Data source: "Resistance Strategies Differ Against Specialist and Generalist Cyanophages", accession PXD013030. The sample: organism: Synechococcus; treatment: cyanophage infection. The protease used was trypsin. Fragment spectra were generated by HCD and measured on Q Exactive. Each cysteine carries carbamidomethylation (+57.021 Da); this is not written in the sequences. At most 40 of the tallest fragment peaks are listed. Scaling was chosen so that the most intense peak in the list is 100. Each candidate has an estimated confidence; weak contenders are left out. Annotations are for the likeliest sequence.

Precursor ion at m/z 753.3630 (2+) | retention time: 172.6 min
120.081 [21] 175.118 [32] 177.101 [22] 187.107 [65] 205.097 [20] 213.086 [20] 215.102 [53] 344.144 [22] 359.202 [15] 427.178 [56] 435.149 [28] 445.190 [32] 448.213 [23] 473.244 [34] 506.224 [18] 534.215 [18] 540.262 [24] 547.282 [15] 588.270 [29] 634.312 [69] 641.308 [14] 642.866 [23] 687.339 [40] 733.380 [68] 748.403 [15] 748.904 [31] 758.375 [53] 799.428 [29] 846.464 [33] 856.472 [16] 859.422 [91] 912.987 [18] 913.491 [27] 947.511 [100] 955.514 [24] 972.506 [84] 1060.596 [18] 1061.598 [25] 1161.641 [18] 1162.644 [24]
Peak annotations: 175.118: y1+, 359.202: y3+, 473.244: y4+, 588.270: y5+, 687.339: y6+, 758.375: y7+, 859.422: y8+, 972.506: y9+, 205.097: b2+, 435.149: b4+, 534.215: b5+, 177.101: a2+, 506.224: a5+, 120.081: imm. F
ID: GFDDVLTAVDNPSR, probability 0.99
Mods: none | Elemental formula: C64H100N18O24 | Theoretical neutral mass: 1504.7158 Da | Cleavages seen: 10 of 13 | Neutral mass: 1504.711 Da
Probably mixed in: DVETITLVSVTGDR (2+), giving 215.102: b2+, 344.144: b3+, 445.190: b4+, 448.213: y4+, 547.282: y5+, 634.312: y6+, 733.380: y7+, 846.464: y8+, 947.511: y9+, 1060.596: y10+, 1161.641: y11+